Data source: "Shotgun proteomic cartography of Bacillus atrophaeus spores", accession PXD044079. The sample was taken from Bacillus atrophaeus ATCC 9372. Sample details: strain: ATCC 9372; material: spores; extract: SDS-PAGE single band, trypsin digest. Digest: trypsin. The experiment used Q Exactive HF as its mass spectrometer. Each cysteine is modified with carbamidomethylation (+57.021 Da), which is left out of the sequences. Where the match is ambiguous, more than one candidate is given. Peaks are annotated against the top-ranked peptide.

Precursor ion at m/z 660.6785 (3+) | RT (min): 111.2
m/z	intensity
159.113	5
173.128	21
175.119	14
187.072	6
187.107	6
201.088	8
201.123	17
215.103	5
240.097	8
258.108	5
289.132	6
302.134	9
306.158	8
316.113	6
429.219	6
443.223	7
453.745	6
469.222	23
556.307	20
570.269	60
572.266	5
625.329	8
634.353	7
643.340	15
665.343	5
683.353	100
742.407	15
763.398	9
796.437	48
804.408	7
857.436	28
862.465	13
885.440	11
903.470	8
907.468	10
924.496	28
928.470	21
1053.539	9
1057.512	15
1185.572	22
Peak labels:
634.353 → y5+
763.398 → y6+ +E
862.465 → y7+ +V
201.123 → b2+ +SI
173.128 → a2+
Candidates:
* SIVTEATETSVVEWSTLK 0.60
* anything else 0.40
Probable co-eluting peptide: KQDALSVDAEQILTYMR, charge 3, m/z 661.01; its peaks: y1+ 175.119, y2+ 306.158, b4+ 443.223, y3+ 469.222, b5+ 556.307, y4+ 570.269, b6+ 643.340, y5+ 683.353, b7+ 742.407, y6+ 796.437, b8+ 857.436, y7+ 924.496, b9+ 928.470, y8+ 1053.539, b10+ 1057.512, b11+ 1185.572